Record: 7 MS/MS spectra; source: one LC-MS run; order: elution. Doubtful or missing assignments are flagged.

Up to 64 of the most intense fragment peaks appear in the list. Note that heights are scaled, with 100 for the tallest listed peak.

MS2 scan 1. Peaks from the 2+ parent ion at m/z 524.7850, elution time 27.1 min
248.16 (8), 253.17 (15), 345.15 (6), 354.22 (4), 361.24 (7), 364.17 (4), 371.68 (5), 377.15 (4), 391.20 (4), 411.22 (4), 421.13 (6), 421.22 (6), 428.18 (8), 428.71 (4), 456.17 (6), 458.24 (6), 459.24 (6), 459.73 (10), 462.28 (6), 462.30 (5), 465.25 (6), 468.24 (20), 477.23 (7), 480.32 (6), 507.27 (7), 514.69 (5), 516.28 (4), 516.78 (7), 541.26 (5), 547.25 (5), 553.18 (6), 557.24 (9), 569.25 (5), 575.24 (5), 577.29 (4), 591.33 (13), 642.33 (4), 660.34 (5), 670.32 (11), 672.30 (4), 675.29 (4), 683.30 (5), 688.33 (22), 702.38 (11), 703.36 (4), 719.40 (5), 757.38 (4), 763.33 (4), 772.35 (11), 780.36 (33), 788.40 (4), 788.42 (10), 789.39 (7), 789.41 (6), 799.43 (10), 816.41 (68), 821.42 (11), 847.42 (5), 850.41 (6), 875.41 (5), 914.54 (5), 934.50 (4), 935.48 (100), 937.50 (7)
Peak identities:
  248.16 y2
  345.15 int. FS(-h2o)Q
  361.24 y3
  428.18 int. S(-h2o)QET
  458.24 b4
  459.24 y8-18^2
  459.73 y8-17^2
  462.30 y4
  468.24 y8^2
  516.28 prec-17^2
  591.33 y5
  660.34 a6
  670.32 b6-18
  688.33 b6
  702.38 y6-17
  719.40 y6
  788.42 y7
  935.48 y8
Possible identities:
* IFS(-h2o)QETLTK (prob. 0.90)
Molecular formula: C48H77N11O15
Explained intensity: 42%

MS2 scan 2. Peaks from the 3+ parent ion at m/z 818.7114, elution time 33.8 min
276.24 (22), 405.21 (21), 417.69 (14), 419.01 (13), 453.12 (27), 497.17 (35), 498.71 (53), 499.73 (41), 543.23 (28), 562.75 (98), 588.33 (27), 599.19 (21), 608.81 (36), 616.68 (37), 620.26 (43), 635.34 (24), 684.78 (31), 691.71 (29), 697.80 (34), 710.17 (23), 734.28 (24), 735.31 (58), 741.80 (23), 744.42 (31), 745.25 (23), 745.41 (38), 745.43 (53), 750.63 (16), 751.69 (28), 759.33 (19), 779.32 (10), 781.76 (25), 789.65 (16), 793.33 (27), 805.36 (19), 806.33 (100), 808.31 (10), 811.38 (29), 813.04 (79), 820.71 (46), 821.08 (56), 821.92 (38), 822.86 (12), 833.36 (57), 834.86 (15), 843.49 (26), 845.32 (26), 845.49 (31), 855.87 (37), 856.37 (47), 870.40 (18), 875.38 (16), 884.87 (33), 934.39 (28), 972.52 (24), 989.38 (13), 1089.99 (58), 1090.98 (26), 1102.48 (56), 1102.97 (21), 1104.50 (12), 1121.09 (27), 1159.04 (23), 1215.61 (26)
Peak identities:
  498.71 b8^2
  562.75 b9^2
  588.33 y5
  620.26 b10^2
  684.78 b11^2
  741.80 b12^2
  744.42 y7
  806.33 b13^2
  811.38 y14^2
  813.04 prec-17^3
  833.36 b7
  843.49 y8
  855.87 b14^2
  856.37 b14^2 M+1
  875.38 b15-18^2
  972.52 y9
  1089.99 b19^2
  1102.48 y19^2
  1159.04 y20^2
  1215.61 y11
Possible identities:
* HIDC(cam)AHVYQN(deam)ENEVGVAIQEK (prob. 0.95)
Molecular formula: C104H160N30O37S
Explained intensity: 43%

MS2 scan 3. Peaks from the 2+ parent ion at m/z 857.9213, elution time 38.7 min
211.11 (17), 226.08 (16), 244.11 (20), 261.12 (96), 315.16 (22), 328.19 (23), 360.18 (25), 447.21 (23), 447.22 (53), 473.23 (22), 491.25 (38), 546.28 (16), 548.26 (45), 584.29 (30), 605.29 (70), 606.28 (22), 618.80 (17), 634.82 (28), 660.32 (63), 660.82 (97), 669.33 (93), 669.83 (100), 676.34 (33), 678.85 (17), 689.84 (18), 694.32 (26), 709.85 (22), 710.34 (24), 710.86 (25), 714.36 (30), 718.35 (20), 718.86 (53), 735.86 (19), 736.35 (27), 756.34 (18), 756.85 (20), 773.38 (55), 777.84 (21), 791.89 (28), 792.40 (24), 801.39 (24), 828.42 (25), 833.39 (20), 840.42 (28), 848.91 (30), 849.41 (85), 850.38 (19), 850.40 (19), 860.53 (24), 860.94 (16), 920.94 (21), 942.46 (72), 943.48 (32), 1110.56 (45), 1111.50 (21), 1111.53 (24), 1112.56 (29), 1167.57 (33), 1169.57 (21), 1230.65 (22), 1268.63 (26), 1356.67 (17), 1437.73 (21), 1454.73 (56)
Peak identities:
  211.11 b2-18
  261.12 y2
  328.19 b3
  360.18 y3
  447.22 y4
  491.25 b4
  548.26 y5
  584.29 b11^2
  605.29 y6
  634.82 b12^2
  669.33 b13-18^2
  669.83 b13-17^2
  676.34 y7
  694.32 y13^2
  718.86 b14-18^2
  756.34 y8-17
  773.38 y8
  791.89 b15^2
  801.39 y15^2
  828.42 b7
  848.91 prec-18^2
  849.41 prec-17^2
  942.46 b8
  1110.56 b10
  1111.50 y11
  1167.57 b11
  1268.63 b12
  1437.73 b14-17
  1454.73 b14
Possible identities:
* LDVYLSHNPAGTSVQN (prob. 0.99)
Molecular formula: C74H115N21O26
Explained intensity: 59%

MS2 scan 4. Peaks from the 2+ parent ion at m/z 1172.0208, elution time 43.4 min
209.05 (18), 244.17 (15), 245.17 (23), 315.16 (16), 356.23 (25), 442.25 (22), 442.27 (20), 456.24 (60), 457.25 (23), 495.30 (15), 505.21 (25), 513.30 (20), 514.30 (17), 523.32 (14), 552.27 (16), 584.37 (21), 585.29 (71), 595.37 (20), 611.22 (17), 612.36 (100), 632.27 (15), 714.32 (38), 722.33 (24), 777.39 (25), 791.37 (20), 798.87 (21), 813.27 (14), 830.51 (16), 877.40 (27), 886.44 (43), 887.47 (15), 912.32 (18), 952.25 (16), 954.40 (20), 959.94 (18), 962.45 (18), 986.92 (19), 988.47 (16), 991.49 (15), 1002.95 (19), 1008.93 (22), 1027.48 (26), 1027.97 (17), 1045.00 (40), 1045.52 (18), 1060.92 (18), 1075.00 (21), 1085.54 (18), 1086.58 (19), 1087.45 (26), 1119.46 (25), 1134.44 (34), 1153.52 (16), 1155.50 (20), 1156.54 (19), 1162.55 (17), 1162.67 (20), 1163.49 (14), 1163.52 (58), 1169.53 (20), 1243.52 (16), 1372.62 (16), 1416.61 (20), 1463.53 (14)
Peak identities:
  244.17 y2
  456.24 y4
  495.30 b6-18
  513.30 b6
  585.29 y5
  612.36 b7
  714.32 y6
  877.40 y7
  886.44 b9
  1155.50 y9
  1163.52 prec-17^2
Possible identities:
* AVASALVNC(cam)TNSYDYEEPDPK (prob. 0.65)

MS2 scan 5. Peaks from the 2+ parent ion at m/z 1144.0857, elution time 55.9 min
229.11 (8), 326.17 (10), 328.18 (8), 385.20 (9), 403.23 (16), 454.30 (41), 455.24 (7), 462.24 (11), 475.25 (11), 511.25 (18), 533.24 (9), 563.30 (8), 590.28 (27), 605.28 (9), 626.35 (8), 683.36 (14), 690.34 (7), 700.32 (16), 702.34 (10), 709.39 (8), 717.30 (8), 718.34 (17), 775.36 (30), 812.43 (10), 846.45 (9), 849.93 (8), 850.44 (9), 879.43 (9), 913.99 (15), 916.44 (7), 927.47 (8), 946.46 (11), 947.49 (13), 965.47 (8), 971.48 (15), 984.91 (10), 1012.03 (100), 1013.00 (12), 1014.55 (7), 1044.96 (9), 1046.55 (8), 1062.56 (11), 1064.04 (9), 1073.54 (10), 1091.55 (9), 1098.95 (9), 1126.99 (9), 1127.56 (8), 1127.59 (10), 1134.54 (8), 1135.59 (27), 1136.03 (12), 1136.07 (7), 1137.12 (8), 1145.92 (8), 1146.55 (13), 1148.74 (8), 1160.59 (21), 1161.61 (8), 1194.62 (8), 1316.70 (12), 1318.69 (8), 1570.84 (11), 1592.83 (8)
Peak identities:
  326.17 int. PVQ(deam)
  454.30 y4
  511.25 int. PVQ(deam)QG
  590.28 b5
  626.35 y6
  683.36 y7
  700.32 b6-18
  718.34 b6
  775.36 b7
  846.45 y8
  913.99 y18^2
  947.49 y9
  971.48 b9
  1012.03 y20^2
  1046.55 y10
  1062.56 y21^2
  1127.59 b11
  1135.59 prec-17^2
  1160.59 y11
  1316.70 y13
Possible identities:
* YTPVQ(deam)QGPVGVNVTYGGDPIPK (prob. 0.80)
* YTPVQQ(deam)GPVGVNVTYGGDPIPK (prob. 0.15)

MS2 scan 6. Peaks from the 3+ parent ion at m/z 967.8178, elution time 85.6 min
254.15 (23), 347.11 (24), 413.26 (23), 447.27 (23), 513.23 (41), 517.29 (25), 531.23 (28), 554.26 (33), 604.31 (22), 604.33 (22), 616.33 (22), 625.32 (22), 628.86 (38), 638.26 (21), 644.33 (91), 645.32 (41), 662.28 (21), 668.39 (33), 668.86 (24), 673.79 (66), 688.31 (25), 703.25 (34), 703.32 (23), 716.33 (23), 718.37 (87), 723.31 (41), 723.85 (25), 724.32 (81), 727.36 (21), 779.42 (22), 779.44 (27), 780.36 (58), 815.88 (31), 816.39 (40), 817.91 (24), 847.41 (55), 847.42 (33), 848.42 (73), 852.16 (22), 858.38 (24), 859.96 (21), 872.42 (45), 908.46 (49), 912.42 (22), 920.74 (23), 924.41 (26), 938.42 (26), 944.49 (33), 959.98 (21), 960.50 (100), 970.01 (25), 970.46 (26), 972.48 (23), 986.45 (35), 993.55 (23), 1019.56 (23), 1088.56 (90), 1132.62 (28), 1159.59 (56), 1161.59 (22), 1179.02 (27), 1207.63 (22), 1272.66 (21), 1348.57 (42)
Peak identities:
  254.15 b3-18
  513.23 b6-18
  517.29 y5
  604.33 y6
  616.33 a7
  644.33 b7
  703.25 int. PC(cam)MENA
  718.37 y7
  847.42 y8
  960.50 y9
  1088.56 y10
  1159.59 y11
  1272.66 y12
Possible identities:
* AISSGDLPC(cam)MENAVLALAQIENSAAVEK (prob. 0.90)
Molecular formula: C122H205N33O44S2
Explained intensity: 29%

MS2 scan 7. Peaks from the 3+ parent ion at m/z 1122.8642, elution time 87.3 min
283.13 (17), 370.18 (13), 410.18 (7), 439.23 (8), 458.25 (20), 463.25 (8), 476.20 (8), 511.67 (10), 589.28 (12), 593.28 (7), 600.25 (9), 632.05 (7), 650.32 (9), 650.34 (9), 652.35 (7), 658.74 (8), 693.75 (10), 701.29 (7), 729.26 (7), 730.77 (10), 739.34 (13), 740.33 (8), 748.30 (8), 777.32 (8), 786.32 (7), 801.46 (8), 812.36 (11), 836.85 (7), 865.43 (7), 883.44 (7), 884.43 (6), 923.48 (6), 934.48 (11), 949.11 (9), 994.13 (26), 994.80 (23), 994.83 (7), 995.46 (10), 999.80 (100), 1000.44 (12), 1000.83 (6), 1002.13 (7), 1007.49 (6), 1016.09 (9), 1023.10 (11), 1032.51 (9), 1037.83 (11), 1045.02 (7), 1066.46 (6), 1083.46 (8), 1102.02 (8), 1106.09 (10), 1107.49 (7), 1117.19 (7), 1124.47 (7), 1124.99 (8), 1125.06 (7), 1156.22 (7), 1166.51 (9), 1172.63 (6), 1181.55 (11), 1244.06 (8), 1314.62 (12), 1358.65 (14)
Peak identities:
  370.18 b3
  458.25 y3
  739.34 b7
  865.43 y16^2
  923.48 y8
  999.80 y29^3
  1117.19 prec-17^3
  1166.51 b11
  1314.62 y25^2
Possible identities:
* C(pyrocam)LLPGQSGPLC(cam)DALATYAAAC(cam)QAAGATVHPWR (prob. 0.40)

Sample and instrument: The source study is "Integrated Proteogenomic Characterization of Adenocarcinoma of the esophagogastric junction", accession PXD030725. In terms of species, the sample is from Homo sapiens. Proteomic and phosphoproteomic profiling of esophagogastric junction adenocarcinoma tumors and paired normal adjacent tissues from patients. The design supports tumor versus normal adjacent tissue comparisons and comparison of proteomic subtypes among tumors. Sample conditions: material: esophagogastric junction tissue. The peptides result from digestion with trypsin. The instrument was autoflex.